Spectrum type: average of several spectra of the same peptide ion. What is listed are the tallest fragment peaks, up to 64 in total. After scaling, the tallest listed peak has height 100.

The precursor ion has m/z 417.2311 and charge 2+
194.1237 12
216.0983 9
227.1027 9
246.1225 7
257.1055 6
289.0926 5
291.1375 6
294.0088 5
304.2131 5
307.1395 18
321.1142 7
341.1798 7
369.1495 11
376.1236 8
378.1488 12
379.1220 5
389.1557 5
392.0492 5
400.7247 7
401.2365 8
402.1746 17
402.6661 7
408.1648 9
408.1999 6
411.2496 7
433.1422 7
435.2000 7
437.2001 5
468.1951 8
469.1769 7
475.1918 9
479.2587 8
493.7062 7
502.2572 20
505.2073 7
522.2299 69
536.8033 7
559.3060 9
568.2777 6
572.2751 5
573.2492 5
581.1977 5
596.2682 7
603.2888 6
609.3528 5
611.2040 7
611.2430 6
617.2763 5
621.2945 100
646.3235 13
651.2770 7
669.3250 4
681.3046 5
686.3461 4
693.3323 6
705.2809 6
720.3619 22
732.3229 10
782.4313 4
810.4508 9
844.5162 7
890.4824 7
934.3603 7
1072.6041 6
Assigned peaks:
307.1395,y2 +C(+57.02)K
435.2000,y3 +Q
522.2299,y4 +S
621.2945,y5 +V
720.3619,y6 +V
603.2888,y5-H2O
669.3250,b6-H2O
376.1236,internal-SQC(+57.02)
475.1918,internal-VSQC(+57.02)
Proposed sequence: IVVSQC(+57.02)K (firm)
Monoisotopic mass: 832.4477 Da | Explained intensity: 38% | Bond coverage: 5 of 6

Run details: Species: Zea mays. MS/MS fragmentation: CID.